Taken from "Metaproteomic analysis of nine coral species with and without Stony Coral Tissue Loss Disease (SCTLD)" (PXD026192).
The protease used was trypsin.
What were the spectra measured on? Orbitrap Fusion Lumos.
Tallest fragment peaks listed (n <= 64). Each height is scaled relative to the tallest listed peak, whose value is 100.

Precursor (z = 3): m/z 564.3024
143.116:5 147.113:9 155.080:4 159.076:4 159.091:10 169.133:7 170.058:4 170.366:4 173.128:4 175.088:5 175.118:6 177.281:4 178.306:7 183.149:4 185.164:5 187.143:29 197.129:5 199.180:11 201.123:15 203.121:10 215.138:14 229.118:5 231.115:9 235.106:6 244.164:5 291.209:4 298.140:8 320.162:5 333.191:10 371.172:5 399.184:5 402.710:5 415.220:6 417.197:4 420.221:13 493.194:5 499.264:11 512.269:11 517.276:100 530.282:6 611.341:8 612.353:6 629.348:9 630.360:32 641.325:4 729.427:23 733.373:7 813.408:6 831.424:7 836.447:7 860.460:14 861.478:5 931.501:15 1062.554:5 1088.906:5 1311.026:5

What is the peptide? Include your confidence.
TLDSLVMAMVIPSWK (prob. 99%)

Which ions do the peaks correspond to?
y1+ +K 147.113; y2+ +W 333.191; y3+ +S 420.221; y4+ +P 517.276; y5+ +I 630.360; y6+ +V 729.427; y7+ +M 860.460; y8+ +A 931.501; y9+ +M 1062.554; b2+ +TL 215.138; b4+ +DS 417.197; b5+ +L 530.282; b6+ +V 629.348; b8+ +MA 831.424; y4-H2O+ 499.264; y5-H2O+ 612.353; b2-H2O+ 197.129; b4-H2O+ 399.184; b5-H2O+ 512.269; b6-H2O+ 611.341; b8-H2O+ 813.408; a2+ 187.143; int(SL-CO) 173.128; int(SL) 201.123; int(VM-CO) 203.121; int(LD) 229.118; int(VM) 231.115; int(PSW) 371.172; int(DSLV) 415.220; immonium W 159.091